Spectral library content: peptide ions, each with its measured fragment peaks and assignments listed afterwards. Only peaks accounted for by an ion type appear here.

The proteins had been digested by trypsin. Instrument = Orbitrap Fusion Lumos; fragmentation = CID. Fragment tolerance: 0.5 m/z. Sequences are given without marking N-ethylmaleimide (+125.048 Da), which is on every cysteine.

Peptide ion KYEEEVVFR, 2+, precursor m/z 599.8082
[322.11,5%] y(2),
[421.10,10%] b(3) or y(3),
[520.29,9%] y(4),
[590.88,100%] precursor-H2O(2+),
[649.22,12%] y(5),
[662.13,14%] b(5)-NH3,
[679.24,4%] b(5),
[778.14,30%] b(6) or y(6),
[877.25,6%] b(7),
[907.29,52%] y(7),
[1024.26,9%] b(8),
[1052.27,10%] y(8)-H2O,
[1070.34,78%] y(8)
Est. probability: 0.99

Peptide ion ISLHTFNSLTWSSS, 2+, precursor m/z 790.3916
[466.02,24%] y(4),
[549.07,14%] y(5)-H2O,
[552.05,18%] b(5),
[567.07,38%] y(5),
[567.91,6%] y(5)+i,
[641.79,79%] b(11)-H2O(2+),
[680.08,20%] y(6),
[694.21,41%] b(12)(2+),
[737.67,23%] b(13)(2+),
[749.10,7%] y(7)-H2O,
[767.16,24%] y(7),
[781.35,41%] precursor-H2O(2+),
[813.14,22%] b(7),
[881.09,6%] y(8),
[900.19,25%] b(8),
[995.39,31%] b(9)-H2O,
[1013.33,90%] b(9),
[1028.27,8%] y(9),
[1096.42,21%] b(10)-H2O,
[1114.55,71%] b(10),
[1282.53,13%] b(11)-H2O,
[1300.67,100%] b(11),
[1387.64,13%] b(12)
Est. probability: 0.99

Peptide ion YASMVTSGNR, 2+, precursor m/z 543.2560
[207.13,18%] a(2),
[235.11,28%] b(2),
[272.11,14%] y(2)-NH3,
[289.20,4%] y(2),
[346.16,19%] y(3),
[417.02,15%] y(8)-H2O(2+),
[425.11,5%] a(4),
[426.23,12%] y(8)(2+),
[433.15,29%] y(4),
[435.08,16%] b(4)-H2O,
[436.04,3%] b(4)-H2O+i,
[552.08,18%] b(5),
[633.12,62%] y(6),
[635.07,9%] b(6)-H2O,
[652.99,10%] b(6),
[722.10,7%] b(7)-H2O,
[740.11,6%] b(7),
[764.13,22%] y(7),
[797.24,5%] b(8),
[851.23,100%] y(8),
[852.23,3%] y(8)+i,
[911.21,4%] b(9)
Est. probability: 0.99

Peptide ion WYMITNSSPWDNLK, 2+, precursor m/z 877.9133
[260.06,5%] y(2),
[322.15,13%] a(2),
[350.12,24%] b(2),
[374.21,9%] y(3),
[481.02,39%] b(3),
[489.10,7%] y(4),
[566.10,13%] a(4),
[594.05,13%] b(4),
[677.04,10%] b(5)-H2O,
[678.04,4%] b(5)-H2O+i,
[772.22,73%] y(6),
[773.08,4%] y(6)+i,
[809.17,6%] b(6),
[859.14,37%] y(7),
[859.96,13%] y(7)+i,
[868.97,19%] precursor-H2O(2+),
[896.18,10%] b(7),
[928.28,3%] y(8)-H2O,
[946.27,29%] y(8),
[966.22,20%] b(8)-NH3,
[983.28,19%] b(8),
[1060.31,36%] y(9),
[1161.55,100%] y(10),
[1249.33,3%] b(10)-NH3,
[1257.55,4%] y(11)-NH3,
[1274.53,43%] y(11),
[1381.48,12%] b(11),
[1405.56,33%] y(12),
[1406.39,7%] y(12)+i,
[1495.45,3%] b(12),
[1608.55,9%] b(13)
Est. probability: 0.99

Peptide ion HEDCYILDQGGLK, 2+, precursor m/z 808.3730
[267.05,20%] b(2),
[382.05,12%] b(3),
[484.26,7%] y(5)-H2O,
[485.27,19%] y(5)-NH3,
[502.06,45%] y(5),
[617.25,34%] y(6),
[730.10,38%] y(7),
[773.17,38%] b(5),
[799.13,42%] precursor-H2O(2+),
[843.23,18%] y(8),
[886.37,17%] b(6),
[1114.46,65%] b(8),
[1234.53,37%] y(10),
[1332.53,14%] y(11)-NH3,
[1349.56,100%] y(11),
[1356.38,11%] b(11),
[1478.56,15%] y(12)
Est. probability: 0.99